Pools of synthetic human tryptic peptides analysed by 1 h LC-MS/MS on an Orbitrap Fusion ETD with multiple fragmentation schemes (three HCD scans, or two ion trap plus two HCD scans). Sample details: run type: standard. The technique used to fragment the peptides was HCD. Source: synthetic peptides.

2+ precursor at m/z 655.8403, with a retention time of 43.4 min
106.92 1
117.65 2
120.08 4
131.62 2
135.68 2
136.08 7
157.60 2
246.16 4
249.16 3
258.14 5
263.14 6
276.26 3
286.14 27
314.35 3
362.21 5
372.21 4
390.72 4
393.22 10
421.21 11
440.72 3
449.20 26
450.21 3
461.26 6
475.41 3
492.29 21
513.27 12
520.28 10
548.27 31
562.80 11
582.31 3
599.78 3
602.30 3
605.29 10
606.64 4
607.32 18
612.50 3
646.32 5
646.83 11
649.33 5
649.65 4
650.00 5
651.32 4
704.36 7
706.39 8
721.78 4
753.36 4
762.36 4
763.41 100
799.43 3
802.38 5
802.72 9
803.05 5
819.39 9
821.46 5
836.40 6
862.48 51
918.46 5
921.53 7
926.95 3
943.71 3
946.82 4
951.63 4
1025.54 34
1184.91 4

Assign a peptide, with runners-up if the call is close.
ADVYVGVDVFAR
Chance of being right: 0.99
Next best: n/a

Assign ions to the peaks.
y2 246.16; y3 393.22; y4 492.29; y5 607.32; y6 706.39; y7 763.41; y8 862.48; y9 1025.54; y9^2 513.27; y10^2 562.80; b3 286.14; b4 449.20; b5 548.27; b6 605.29; b7 704.36; b8 819.39; b9 918.46; a3 258.14; a4 421.21; a5 520.28; int. VY 263.14; int. VYV 362.21; Imm-F 120.08; Imm-Y 136.08